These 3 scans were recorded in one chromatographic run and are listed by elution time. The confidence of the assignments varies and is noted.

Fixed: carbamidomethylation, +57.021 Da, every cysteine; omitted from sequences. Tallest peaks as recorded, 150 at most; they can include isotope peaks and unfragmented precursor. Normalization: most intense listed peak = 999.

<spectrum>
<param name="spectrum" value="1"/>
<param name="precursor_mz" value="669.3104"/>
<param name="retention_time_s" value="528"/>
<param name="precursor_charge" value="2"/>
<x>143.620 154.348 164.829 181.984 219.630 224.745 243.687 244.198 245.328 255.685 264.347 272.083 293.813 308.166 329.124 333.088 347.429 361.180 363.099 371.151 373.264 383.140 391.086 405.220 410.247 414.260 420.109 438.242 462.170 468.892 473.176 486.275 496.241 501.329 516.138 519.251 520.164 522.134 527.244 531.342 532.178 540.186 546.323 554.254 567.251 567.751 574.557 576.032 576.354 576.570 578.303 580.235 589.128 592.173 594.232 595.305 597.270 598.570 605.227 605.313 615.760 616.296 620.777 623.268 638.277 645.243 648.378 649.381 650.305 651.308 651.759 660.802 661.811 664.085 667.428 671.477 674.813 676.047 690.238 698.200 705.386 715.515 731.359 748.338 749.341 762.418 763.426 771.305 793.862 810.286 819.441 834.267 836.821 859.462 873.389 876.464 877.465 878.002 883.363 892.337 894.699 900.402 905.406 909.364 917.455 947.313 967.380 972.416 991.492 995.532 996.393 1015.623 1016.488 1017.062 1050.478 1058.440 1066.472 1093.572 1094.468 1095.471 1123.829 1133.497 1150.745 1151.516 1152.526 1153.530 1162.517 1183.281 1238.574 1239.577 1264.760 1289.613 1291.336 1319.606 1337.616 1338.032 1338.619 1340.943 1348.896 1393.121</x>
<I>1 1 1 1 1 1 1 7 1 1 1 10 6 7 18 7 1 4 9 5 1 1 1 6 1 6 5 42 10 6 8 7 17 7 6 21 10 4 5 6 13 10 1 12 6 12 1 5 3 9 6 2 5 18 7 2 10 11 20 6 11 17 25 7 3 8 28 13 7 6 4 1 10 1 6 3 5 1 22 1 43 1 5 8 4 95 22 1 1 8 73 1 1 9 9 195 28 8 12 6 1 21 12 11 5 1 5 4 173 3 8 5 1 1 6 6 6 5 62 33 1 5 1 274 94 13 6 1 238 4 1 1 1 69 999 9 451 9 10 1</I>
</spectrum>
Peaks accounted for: no ion series assigned
Call: no confident match

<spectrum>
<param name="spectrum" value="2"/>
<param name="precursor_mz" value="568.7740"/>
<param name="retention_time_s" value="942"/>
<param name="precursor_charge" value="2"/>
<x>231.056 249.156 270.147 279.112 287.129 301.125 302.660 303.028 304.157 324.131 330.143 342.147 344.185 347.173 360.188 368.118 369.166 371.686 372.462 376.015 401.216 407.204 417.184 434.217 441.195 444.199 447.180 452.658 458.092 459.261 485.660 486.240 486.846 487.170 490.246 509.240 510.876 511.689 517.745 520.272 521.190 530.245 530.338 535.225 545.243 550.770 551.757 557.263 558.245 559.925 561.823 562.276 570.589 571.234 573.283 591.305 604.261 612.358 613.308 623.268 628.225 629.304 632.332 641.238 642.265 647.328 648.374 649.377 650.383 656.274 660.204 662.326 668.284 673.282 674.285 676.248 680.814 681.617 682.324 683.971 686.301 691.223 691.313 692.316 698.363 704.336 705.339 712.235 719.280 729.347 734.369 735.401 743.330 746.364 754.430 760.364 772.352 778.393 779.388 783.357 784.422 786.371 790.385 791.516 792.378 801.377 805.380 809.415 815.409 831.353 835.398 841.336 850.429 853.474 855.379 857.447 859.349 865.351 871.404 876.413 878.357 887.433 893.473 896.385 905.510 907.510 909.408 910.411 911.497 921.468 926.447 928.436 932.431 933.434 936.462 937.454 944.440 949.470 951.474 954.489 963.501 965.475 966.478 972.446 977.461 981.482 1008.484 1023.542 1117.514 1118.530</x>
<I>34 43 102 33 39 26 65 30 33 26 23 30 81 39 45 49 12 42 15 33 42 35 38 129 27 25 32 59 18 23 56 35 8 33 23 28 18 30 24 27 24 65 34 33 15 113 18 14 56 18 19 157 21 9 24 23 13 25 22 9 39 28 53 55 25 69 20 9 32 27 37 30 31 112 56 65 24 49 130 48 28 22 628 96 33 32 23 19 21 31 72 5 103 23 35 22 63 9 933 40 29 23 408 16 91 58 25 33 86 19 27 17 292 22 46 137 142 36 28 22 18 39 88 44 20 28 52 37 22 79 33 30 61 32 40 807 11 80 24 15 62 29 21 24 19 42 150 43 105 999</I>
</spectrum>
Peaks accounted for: b3-NH3 330.143; b3 347.173; y3 434.217; y4-NH3 545.243; y4 562.276; y5 691.313; y5 13C 692.316; y6 790.385; y7 937.454; y8 1008.484
Call: QAFVEQMQR
Confidence: 95%

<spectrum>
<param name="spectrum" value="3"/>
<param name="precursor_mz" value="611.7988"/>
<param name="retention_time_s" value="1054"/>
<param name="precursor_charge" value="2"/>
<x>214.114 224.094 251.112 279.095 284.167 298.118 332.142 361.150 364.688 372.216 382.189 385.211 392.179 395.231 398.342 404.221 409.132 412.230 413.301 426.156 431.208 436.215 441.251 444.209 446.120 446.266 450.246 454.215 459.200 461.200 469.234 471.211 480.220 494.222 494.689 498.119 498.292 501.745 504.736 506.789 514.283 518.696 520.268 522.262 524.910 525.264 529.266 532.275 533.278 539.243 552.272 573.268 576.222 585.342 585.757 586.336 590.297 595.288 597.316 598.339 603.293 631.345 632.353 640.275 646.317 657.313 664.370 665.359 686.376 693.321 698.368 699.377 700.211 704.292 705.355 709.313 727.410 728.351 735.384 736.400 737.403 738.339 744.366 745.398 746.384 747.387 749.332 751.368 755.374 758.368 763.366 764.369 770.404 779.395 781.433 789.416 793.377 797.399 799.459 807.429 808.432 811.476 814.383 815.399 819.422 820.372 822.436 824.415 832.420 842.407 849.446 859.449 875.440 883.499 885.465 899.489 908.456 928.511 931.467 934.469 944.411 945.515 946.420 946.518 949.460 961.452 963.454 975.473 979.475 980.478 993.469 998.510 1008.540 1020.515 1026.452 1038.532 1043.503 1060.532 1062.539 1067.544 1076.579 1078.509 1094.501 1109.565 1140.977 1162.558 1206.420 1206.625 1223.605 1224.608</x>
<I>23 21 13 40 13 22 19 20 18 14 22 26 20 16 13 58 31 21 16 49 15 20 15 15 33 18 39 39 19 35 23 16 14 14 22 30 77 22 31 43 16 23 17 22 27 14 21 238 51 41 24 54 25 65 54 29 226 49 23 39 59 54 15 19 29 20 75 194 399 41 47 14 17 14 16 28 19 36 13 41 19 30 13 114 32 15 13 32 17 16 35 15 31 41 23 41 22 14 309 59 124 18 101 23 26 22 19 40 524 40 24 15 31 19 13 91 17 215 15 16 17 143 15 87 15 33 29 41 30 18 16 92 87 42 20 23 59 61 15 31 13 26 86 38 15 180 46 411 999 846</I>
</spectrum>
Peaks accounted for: b4 444.209; y10-NH3(2+) 539.243; precursor-NH3(2+) 603.293; y6 664.370; y7 779.395; b8 814.383; y9-H2O 961.452; y9 979.475; y9 13C 980.478; y10 1094.501
Call: KDAEDAALSFR
Confidence: 40%
Alternatives: anything else (60%)

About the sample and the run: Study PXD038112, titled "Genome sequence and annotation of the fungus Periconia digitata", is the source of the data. Organism(s): Periconia digitata. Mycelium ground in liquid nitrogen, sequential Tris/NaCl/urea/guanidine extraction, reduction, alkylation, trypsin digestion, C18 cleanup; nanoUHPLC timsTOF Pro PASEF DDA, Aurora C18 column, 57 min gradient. The sample: strain: Y3 (CNCM I-4278); material: mycelium. Proteins were proteolysed with trypsin. Spectra were acquired on timsTOF Pro.